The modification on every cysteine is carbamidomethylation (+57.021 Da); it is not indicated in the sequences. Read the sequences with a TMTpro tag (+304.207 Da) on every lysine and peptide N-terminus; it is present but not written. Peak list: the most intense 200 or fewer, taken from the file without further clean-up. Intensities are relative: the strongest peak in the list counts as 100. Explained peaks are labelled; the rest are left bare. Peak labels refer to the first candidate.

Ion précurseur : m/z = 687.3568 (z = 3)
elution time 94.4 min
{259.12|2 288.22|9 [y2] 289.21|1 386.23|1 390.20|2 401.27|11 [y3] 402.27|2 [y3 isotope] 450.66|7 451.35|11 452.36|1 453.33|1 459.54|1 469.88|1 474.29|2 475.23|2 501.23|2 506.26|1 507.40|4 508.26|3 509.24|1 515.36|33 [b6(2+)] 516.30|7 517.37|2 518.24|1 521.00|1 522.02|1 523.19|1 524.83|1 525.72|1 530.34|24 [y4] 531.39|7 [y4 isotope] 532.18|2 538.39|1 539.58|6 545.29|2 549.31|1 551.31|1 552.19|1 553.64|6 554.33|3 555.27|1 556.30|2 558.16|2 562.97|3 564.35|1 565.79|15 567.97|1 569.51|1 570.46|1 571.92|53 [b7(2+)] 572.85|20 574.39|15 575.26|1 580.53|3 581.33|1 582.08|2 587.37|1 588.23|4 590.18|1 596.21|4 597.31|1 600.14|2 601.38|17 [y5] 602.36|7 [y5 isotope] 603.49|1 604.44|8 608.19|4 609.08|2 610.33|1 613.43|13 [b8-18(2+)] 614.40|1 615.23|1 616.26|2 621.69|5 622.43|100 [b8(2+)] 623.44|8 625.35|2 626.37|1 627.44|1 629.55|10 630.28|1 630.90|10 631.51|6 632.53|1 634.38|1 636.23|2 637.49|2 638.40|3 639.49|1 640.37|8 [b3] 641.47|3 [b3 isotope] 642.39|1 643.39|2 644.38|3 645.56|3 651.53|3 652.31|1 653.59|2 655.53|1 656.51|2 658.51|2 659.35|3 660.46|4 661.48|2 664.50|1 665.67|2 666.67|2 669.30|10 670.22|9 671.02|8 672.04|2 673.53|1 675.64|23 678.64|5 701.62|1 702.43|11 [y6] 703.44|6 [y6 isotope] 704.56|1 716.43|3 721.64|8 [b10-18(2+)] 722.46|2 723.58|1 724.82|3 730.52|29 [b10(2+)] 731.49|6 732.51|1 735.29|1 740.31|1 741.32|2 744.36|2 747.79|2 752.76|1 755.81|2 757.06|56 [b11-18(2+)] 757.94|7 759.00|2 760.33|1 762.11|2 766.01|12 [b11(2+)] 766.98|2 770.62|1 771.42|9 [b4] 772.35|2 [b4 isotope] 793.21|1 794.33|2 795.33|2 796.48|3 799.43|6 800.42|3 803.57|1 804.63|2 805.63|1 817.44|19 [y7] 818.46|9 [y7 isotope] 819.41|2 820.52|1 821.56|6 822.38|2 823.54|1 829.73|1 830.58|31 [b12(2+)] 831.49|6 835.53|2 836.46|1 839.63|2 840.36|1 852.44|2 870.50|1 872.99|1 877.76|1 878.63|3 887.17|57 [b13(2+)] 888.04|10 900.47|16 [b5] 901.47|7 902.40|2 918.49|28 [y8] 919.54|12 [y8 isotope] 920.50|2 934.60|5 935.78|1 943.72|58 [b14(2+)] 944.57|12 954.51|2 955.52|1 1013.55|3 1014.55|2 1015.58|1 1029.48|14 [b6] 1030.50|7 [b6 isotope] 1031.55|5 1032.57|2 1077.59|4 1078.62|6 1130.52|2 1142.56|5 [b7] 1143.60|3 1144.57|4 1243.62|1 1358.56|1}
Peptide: STFMEELTDTAEIIR
Estimated confidence: 0.99
PTMs: only the fixed ones
Molecular formula: C83[13C]7H147N19[15N]2O31S
Calculated mass: 2059.0468 Da
Matched intensity: 57%
Cleavages seen: 12 of 14
Protein's organism: Homo sapiens
Residues the ladder does not order: S1-F3

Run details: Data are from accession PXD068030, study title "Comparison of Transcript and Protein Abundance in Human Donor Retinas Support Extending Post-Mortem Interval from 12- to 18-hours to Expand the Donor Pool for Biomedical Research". Taxon: Homo sapiens. Conditions of this sample: material: retina (macular punch inferior to fovea); mixed in multiplex: post-mortem interval 12 h and 18 h, 7 donors; fraction: high pH fraction 22% acetonitrile. Digested with trypsin. The measurements used Orbitrap Eclipse as the mass spectrometer and CID for fragmentation. Fragment masses are of low resolution, good to about 0.5 m/z.